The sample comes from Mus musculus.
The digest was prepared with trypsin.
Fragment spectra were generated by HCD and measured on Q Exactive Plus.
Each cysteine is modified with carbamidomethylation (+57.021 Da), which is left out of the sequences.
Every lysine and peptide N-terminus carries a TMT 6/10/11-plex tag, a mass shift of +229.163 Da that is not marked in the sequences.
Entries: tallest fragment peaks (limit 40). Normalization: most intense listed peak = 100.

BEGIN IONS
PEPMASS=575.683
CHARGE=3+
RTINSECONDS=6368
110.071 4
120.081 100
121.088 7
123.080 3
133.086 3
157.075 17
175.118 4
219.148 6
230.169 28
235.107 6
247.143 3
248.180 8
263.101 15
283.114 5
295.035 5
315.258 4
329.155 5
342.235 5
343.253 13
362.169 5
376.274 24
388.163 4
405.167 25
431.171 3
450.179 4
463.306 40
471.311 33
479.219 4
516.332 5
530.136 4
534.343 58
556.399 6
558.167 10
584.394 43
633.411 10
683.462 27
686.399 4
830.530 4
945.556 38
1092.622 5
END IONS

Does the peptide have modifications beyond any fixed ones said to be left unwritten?
The answer is no.

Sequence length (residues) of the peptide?
The peptide has 11 residues.

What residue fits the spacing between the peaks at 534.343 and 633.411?
With a residue mass of 99.068, valine (V) matches the gap of 99.068.

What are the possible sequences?
1. LQIVFDFVASK, secure, 99%

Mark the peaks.
120.08  Imm-F
219.15  internal-VF-CO
230.17  intact tag
235.11  internal-FD-CO
247.14  internal-VF
263.10  internal-FD
315.26  a1
343.25  b1
362.17  internal-VFD
376.27  y1
463.31  y2
471.31  b2
516.33  y3-H2O
534.34  y3
556.40  a3
584.39  b3
633.41  y4
683.46  b4
830.53  b5
945.56  b6
1092.62  b7